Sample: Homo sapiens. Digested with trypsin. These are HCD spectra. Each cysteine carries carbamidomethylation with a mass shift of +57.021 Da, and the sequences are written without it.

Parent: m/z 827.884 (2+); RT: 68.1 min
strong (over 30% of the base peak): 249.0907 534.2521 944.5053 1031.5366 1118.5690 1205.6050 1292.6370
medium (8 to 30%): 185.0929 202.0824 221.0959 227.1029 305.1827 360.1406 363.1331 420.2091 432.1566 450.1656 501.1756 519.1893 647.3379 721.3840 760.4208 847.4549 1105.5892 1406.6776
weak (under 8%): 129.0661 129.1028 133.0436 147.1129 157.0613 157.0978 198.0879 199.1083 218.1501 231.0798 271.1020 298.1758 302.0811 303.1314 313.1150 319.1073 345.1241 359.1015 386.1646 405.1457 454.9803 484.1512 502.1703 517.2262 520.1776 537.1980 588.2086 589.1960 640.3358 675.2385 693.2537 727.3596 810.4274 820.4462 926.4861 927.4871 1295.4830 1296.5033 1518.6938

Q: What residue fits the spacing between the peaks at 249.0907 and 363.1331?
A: The gap amounts to 114.0424; the matching residue is asparagine (N) at residue mass 114.0429.

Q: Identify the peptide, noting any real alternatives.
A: M(ox)TNSSSSPSLLNDSAK
Reliability: near certain

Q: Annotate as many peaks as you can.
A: 129.1028 [y1-H2O], 147.1129 [y1], 185.0929 [b2-CH4SO], 202.0824 [NS internal], 218.1501 [y2], 221.0959 [a2], 231.0798 [b2-H2O], 249.0907 [b2], 298.1758 [PSL internal], 303.1314 [TNS internal], 305.1827 [y3], 345.1241 [b3-H2O], 363.1331 [b3], 386.1646 [b4-CH4SO], 420.2091 [y4], 432.1566 [b4-H2O], 450.1656 [b4], 517.2262 [y5-NH3], 519.1893 [b5-H2O], 534.2521 [y5], 537.1980 [b5], 647.3379 [y6], 693.2537 [b7-H2O], 760.4208 [y7], 847.4549 [y8], 926.4861 [y9-H2O], 927.4871 [y9-NH3], 944.5053 [y9], 1031.5366 [y10], 1118.5690 [y11], 1205.6050 [y12], 1292.6370 [y13], 1406.6776 [y14]